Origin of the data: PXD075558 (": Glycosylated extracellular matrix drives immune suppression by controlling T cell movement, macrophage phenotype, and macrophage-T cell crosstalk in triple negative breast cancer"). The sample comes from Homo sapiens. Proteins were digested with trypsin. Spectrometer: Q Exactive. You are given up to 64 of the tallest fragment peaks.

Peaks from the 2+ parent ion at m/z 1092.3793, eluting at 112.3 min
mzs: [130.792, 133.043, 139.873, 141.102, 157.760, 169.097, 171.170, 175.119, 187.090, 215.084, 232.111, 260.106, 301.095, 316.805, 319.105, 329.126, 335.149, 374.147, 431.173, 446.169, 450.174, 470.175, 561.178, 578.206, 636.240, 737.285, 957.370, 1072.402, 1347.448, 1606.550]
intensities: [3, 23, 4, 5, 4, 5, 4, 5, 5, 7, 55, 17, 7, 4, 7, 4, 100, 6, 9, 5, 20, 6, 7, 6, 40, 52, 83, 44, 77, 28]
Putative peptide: C[Carbamidomethyl]VNGM[Oxidation]C[Carbamidomethyl]VC[Carbamidomethyl]DDGYTGEDC[Carbamidomethyl]R - high
Molecular formula: C81H126N26O35S5
Calculated mass: 2182.7482 Da
Matched intensity: 90%
Protein match: Tenascin (TNC, P24821)
Order not shown by the fragments: C1-V2, C6-V7, C8-D9, G11-Y12, G14-E15
What each peak is: a1 133.043, y1 175.119, a2 232.111, b2 260.106, internal-NGM[Oxidation] 319.105, y2 335.149, b3 374.147, b4 431.173, y3 450.174, b5-NH3 561.178, b5 578.206, y5 636.240, y6 737.285, y8 957.370, y9 1072.402, y11 1347.448, y13 1606.550